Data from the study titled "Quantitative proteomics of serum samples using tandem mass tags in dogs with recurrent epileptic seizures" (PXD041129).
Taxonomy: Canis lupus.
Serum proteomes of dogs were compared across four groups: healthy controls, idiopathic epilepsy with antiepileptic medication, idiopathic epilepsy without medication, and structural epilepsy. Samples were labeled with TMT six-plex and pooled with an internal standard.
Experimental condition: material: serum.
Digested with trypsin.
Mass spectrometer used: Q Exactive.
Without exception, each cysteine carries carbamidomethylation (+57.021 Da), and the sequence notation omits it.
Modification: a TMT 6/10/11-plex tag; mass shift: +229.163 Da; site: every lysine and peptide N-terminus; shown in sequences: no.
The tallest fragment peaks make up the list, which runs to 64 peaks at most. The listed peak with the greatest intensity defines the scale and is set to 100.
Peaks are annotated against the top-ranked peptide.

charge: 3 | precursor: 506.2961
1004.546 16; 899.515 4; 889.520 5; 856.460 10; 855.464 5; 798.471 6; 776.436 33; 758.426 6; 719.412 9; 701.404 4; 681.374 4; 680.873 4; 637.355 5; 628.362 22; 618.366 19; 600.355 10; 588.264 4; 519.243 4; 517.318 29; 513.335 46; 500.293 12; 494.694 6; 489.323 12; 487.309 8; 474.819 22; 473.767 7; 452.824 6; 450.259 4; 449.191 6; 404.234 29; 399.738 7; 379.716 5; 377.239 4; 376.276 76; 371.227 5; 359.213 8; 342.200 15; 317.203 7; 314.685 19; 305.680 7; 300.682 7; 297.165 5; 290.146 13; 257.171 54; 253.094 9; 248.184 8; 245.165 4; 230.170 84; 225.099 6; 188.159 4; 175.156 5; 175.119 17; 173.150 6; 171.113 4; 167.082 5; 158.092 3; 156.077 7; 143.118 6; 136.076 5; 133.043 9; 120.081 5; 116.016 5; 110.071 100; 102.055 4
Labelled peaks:
- 110.071: Imm-H
- 143.118: int(GL-CO)
- 171.113: int(GL)
- 225.099: int(DH-CO)
- 230.170: whole tag
- 253.094: int(DH)
- 257.171: y2++
- 305.680: y3-H2O++
- 314.685: y3++
- 317.203: b1+
- 371.227: y4++
- 376.276: y1+
- 399.738: y5++
- 404.234: b2+
- 450.259: y6++
- 489.323: a3+
- 500.293: parent-H2O+++
- 513.335: y2+
- 517.318: b3+
- 600.355: b4-H2O+
- 618.366: b4+
- 628.362: y3+
- 701.404: b5-H2O+
- 719.412: b5+
- 758.426: b6-H2O+
- 776.436: b6+
- 798.471: y5+
- 889.520: b7+
- 899.515: y6+
- 1004.546: b8+
Hits: {"SSITTGLDHK": "99%"}
Mass error: +0.1 ppm | Explained intensity: 74% | Bonds covered: 9 of 9 | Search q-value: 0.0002 | Taxon: Canis lupus | Observed mass: 1515.866 Da | Order not fixed by the main ion series: none